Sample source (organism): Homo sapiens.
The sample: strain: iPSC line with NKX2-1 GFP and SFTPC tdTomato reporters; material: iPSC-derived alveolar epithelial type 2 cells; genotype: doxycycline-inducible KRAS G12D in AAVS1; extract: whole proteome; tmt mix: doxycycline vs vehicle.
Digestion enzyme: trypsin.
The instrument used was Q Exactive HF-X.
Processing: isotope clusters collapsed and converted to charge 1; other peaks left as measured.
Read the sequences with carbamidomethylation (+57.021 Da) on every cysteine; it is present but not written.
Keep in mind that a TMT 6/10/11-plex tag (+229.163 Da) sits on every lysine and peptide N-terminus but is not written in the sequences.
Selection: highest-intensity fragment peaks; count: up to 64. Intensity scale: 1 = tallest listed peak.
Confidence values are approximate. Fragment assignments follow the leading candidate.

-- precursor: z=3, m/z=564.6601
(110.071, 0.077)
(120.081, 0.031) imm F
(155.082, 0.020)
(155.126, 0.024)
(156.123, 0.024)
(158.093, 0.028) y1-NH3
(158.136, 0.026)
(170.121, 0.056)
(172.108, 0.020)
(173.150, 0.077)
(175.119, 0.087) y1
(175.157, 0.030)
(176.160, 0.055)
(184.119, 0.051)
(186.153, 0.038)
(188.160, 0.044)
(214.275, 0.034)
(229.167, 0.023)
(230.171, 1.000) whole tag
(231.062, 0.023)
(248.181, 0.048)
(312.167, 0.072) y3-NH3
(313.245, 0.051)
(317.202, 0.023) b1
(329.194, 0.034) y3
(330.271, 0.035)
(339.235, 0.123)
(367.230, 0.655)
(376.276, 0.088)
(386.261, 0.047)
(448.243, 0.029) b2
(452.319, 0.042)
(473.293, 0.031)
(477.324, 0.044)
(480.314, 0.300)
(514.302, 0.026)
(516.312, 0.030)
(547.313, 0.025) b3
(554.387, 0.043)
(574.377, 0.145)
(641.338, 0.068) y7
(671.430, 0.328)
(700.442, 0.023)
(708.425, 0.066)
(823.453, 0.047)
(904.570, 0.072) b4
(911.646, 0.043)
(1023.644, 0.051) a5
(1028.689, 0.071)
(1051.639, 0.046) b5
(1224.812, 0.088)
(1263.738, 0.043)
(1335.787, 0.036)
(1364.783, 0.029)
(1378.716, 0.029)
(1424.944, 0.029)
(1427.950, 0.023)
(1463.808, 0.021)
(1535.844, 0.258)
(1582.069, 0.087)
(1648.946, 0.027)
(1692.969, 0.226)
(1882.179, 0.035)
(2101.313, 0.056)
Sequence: SMVKFPGGTPGR
Confidence: 0.90
Competing matches: n/a
Mass error: -0.6 ppm; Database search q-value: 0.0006; Species: Homo sapiens; Measured neutral mass: 1690.958 Da